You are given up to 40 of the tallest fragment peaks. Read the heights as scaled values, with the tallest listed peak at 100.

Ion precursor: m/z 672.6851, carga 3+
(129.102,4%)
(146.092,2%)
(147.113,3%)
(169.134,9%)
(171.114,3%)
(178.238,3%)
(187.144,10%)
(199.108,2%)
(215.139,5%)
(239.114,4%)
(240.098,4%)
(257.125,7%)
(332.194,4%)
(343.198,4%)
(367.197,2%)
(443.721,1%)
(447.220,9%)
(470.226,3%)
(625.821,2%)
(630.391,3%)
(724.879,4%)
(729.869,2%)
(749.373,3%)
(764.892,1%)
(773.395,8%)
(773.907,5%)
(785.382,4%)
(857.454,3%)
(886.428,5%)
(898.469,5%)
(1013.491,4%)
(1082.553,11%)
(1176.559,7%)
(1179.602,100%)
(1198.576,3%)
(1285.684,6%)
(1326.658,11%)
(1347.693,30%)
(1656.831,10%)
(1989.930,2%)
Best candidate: TLQQPTPAPPVHQNQFGR
Confidence: near certain
Could also be: nothing close
Modified residues: none | Molecular formula: C89H138N28O26 | Calculated mass: 2015.0337 Da | Matched intensity: 68% | Cleavages seen: 10 of 17 | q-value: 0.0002 | Protein: Serine/arginine repetitive matrix protein 1-like (LOC113503657, A0A7E5WMZ1) | Species: Trichoplusia ni | Residues whose order the peaks leave open: T1-L2, P10-V11, Q13-R18
Assigned peaks: 171.114: internal PT-CO | 187.144: a2 | 199.108: internal PT | 215.139: b2 | 257.125: internal QQ | 343.198: b3 | 367.197: internal PTPA | 443.721: y7 2+ | 625.821: y11 2+ | 724.879: y13 2+ | 749.373: y6 | 764.892: y14-NH3 2+ | 773.395: y14 2+ | 886.428: y7 | 1082.553: y9 | 1179.602: y10 | 1347.693: y12 | 1656.831: y15-NH3

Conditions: Species in the dataset: Spodoptera frugiperda and Trichoplusia ni. Conditions of this sample: strain: High Five; material: cells; extract: tryptic peptides, high pH reversed-phase prefractionated; method: MaxQuant Andromeda peak list, HCD FTMS. The protease here was trypsin. Fragments with a clear isotope pattern were recalculated as singly charged ions.